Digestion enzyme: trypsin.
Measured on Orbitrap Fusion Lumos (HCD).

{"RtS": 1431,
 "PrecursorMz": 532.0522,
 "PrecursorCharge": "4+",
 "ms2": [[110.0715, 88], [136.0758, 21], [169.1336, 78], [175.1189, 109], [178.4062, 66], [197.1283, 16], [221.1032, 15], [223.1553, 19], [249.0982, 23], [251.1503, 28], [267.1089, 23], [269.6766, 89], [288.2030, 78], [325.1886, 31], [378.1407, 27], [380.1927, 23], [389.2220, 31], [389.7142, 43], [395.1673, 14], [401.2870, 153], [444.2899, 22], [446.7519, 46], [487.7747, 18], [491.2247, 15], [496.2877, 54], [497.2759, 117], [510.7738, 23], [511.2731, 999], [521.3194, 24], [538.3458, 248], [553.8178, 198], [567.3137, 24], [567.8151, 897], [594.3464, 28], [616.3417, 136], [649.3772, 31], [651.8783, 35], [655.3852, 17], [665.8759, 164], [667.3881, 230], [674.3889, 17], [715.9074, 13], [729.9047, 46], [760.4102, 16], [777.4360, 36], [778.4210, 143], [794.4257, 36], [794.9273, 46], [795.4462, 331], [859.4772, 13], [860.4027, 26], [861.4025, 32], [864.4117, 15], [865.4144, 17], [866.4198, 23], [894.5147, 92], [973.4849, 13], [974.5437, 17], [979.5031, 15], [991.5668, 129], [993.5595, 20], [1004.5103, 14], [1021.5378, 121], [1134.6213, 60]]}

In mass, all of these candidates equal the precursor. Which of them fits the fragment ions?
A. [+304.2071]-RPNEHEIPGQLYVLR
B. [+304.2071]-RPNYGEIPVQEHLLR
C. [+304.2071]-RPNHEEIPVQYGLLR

B.

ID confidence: 0.99
Peak assignments: b6^2 (511.2731), b7^2 (567.8151), y6 (795.4462), y4 (538.3458), y5 (667.3881), b9^2 (665.8759), y3 (401.2870), y6-17 (778.4210), b8^2 (616.3417), y8 (991.5668), b6 (1021.5378), y1 (175.1189), y7 (894.5147), y4^2 (269.6766), imm H (110.0715), int(PV-28) (169.1336), y2 (288.2030), b7 (1134.6213), y8^2 (496.2877), b10^2 (729.9047), b11^2+i (794.9273), b5^2 (446.7519), y6-17^2 (389.7142), y6-18 (777.4360), b11^2 (794.4257), y5-18^2 (325.1886), y6-18^2 (389.2220), y5-18 (649.3772), int(HL) (251.1503), y4-17 (521.3194), int(EH) (267.1089), int(EH-18) (249.0982), int(EHL) (380.1927), imm Y (136.0758), int(HL-28) (223.1553), y8-17^2 (487.7747), b3-17 (655.3852), y8-17 (974.5437), int(PV) (197.1283), b6-17 (1004.5103), int(QEH) (395.1673)